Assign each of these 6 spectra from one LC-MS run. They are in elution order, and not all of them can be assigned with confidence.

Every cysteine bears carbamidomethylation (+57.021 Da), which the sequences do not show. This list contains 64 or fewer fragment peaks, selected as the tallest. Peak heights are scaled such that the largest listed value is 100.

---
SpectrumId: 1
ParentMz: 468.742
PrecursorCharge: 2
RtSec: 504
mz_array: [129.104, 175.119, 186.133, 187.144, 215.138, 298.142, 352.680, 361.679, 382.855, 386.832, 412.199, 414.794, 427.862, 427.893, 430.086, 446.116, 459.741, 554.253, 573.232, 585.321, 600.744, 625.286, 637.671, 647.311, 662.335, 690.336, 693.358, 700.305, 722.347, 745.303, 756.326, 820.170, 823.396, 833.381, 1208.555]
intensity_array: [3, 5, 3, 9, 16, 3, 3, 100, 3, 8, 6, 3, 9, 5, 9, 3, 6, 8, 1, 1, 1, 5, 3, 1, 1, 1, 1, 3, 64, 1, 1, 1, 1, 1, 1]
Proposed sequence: LTPAEYSR, 90%
Mods: none
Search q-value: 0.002
Measured neutral mass: 935.469 Da
Fragment matches:
361.679,y6++
722.347,y6
215.138,b2
187.144,a2
554.253,y4
412.199,y7++
459.741,precursor-H2O++
175.119,y1
625.286,y5
298.142,int. PAE
823.396,y7

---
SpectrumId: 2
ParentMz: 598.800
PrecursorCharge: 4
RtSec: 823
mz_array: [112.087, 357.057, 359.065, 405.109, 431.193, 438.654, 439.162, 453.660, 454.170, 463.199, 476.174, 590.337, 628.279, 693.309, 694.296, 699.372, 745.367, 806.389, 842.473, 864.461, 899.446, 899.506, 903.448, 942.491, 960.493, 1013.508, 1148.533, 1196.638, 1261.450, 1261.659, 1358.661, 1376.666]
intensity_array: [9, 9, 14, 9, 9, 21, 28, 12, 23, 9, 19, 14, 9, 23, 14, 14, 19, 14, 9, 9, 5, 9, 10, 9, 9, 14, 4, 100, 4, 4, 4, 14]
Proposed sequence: AGTTEKESEKSIDIPLESSDQK, 60%
Measured neutral mass: 2391.171 Da
Fragment matches:
693.309,y6
745.367,b14++
806.389,y7
1376.666,b13
903.448,y8
1358.661,b13-H2O
1148.533,b11

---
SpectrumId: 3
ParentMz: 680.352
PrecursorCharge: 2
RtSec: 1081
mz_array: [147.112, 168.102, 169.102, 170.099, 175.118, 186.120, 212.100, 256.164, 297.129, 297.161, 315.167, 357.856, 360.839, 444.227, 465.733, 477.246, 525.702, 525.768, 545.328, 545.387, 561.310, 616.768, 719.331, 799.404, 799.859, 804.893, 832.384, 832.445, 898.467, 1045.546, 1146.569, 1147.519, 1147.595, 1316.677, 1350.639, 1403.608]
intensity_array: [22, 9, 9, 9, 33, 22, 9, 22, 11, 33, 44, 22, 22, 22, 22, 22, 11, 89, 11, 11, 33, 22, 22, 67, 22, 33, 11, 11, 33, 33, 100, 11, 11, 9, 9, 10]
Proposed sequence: NVTFVPENGINR, 80%
Measured neutral mass: 1358.689 Da
Fragment matches:
1146.569,y10
799.404,y7
315.167,b3
175.118,y1
297.161,b3-H2O
561.310,b5
898.467,y8
1045.546,y9
186.120,a2
444.227,b4-H2O

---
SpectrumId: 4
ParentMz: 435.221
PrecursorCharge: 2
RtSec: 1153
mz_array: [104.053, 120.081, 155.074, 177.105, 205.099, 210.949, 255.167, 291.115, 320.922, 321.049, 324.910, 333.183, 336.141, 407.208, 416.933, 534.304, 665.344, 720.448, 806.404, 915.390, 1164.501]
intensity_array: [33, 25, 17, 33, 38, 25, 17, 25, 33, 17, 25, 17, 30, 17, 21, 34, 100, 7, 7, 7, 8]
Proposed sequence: unassigned
Measured neutral mass: 868.427 Da

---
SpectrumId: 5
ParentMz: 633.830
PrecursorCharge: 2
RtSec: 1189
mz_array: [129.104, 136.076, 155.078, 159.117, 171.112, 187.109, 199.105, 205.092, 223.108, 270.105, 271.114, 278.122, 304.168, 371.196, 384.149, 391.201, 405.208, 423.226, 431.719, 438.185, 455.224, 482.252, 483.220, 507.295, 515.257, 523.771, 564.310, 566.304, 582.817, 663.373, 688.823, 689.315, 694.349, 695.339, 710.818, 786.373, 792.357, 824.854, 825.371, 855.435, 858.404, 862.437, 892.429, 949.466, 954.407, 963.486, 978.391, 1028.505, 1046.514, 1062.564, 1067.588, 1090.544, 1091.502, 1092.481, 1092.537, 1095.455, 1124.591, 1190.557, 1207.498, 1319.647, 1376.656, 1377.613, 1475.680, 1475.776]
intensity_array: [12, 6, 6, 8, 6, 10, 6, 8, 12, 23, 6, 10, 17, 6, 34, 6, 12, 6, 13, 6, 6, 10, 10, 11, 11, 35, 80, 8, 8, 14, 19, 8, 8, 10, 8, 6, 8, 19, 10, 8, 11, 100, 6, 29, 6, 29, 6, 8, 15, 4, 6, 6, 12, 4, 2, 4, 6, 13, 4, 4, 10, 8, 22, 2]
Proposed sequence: FGVTPADQYIR, 65%
Measured neutral mass: 1265.645 Da
Fragment matches:
862.437,y7
963.486,y8
304.168,b3
431.719,y7++
405.208,b4
482.252,y8++
694.349,y5
136.076,Y immonium
1062.564,y9
1092.537,b10

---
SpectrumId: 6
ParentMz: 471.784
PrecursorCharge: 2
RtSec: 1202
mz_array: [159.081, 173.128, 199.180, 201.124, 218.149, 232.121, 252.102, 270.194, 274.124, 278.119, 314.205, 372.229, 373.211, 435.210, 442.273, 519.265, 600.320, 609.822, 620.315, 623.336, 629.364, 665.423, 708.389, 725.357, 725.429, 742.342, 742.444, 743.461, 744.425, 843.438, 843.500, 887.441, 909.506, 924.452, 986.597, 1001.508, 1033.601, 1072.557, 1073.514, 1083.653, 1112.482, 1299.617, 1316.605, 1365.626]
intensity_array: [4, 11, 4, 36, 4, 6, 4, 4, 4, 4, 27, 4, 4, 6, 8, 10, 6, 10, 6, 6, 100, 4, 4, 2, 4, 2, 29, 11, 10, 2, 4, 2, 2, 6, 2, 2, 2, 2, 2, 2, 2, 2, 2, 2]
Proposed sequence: no peptide assigned
Measured neutral mass: 941.553 Da

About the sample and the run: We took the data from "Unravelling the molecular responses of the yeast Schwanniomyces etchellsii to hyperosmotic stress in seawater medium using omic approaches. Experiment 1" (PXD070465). Schwanniomyces etchellsii was grown in freshwater-based (YPD) or seawater-based (SW-YPD) medium and sampled at different growth stages. Proteomes were compared to find molecular features behind its halotolerance. Recorded for this sample: organism: Schwanniomyces etchellsii; strain: CECT 11406; material: yeast cells. Digestion: trypsin. Acquisition was done on TripleTOF 6600+.